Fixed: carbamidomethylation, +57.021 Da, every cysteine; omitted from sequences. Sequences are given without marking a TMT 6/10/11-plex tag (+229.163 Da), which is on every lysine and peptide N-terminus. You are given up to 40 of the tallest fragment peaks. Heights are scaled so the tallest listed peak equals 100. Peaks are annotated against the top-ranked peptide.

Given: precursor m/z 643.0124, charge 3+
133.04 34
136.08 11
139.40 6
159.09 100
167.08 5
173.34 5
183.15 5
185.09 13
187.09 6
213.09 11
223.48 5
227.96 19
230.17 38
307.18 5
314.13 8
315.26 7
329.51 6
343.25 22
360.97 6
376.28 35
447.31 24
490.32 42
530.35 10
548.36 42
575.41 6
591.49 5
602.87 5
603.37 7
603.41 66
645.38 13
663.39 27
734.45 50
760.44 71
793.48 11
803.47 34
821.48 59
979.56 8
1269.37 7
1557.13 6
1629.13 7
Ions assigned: C(cam) immonium (133.04), W immonium (159.09), int PD-CO (185.09), int PD (213.09), cleaved tag (230.17), int PDT (314.13), a1 (315.26), b1 (343.25), y1 (376.28), y2 (447.31), b2 (490.32), y3-H2O (530.35), y3 (548.36), a3 (575.41), b3 (603.41), y4-H2O (645.38), y4 (663.39), b4 (734.45), y5 (760.44), a5 (793.48), b5-H2O (803.47), b5 (821.48)
Possible peptides:
- LFLMSWCPDTAK 0.99
Mods: only the fixed ones
Formula: C83[13C]8H141N17[15N]2O22S2
Monoisotopic mass: 1926.0149 Da
Error: +0.2 ppm
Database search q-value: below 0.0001
Source protein: Cofilin/actin-depolymerizing factor homolog (tsr, P45594)
Residues: 89-100
Neutral mass: 1926.015 Da
Order not fixed by the main ion series: W6-C7

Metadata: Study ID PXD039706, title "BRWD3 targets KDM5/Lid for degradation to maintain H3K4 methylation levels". Sample from Drosophila melanogaster. The proteins underwent trypsin digestion. Spectra were recorded on Orbitrap Fusion using HCD fragmentation.